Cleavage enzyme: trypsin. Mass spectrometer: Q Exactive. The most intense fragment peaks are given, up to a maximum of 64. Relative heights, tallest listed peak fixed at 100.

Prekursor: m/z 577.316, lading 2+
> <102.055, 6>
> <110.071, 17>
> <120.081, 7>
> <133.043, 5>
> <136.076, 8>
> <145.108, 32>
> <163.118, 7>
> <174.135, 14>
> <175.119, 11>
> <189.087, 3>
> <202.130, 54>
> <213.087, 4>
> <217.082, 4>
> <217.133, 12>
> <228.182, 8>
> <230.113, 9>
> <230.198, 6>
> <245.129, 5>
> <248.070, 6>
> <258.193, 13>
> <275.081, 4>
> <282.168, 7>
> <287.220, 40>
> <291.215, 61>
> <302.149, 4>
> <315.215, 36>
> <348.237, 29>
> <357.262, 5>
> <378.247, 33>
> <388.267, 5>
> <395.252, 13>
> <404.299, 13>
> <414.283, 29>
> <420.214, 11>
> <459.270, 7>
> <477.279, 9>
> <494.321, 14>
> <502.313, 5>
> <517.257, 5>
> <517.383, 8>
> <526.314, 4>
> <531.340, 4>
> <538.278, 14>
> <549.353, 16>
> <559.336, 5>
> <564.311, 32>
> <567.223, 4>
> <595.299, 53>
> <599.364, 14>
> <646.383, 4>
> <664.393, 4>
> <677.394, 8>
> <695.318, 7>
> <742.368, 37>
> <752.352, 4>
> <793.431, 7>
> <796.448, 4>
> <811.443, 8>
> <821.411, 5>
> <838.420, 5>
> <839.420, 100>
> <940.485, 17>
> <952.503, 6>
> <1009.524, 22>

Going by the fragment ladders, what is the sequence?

Since the precursor at m/z 577.316 has charge 2+, its neutral mass is 1152.617 Da.

y series (read from the C-terminus; start 19.018, water plus a proton):
y1 291.215: +272.197 = K(+144.10)
y2 378.247: +87.032 = S
y3 538.278: +160.031 = C(+57.02)
y4 595.299: +57.021 = G
y5 742.368: +147.069 = F
y6 839.420: +97.052 = P
y7 952.503: +113.083 = L/I
MH+ - last y ion: 201.12 = G with the terminal +144.10

Beginning at a proton (1.007), read the b ions from the N-terminus:
b1 202.130: +201.123 = G with the terminal +144.10
b2 315.215: +113.085 = L/I
b4 559.336: +244.121 = a gap (could be F + P, or L/I + M, in either order)

Assigned peptide [+144.1021]-GLPFGC[+57.0215]SK[+144.1021], theoretical mass 1152.621 Da. Note that the steps do not separate L from I.

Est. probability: 99%
Marked peaks: 120.08: F immonium, 133.04: C(cam) immonium, 145.11: tag ion, 174.14: a1, 202.13: b1, 217.13: int PF-CO, 245.13: int PF, 248.07: int C[+57.0215]S, 287.22: a2, 291.22: y1, 302.15: int PFG, 315.22: b2, 378.25: y2, 420.21: y6++, 531.34: a4, 538.28: y3, 559.34: b4, 595.30: y4, 742.37: y5, 821.41: y6-H2O, 839.42: y6, 952.50: y7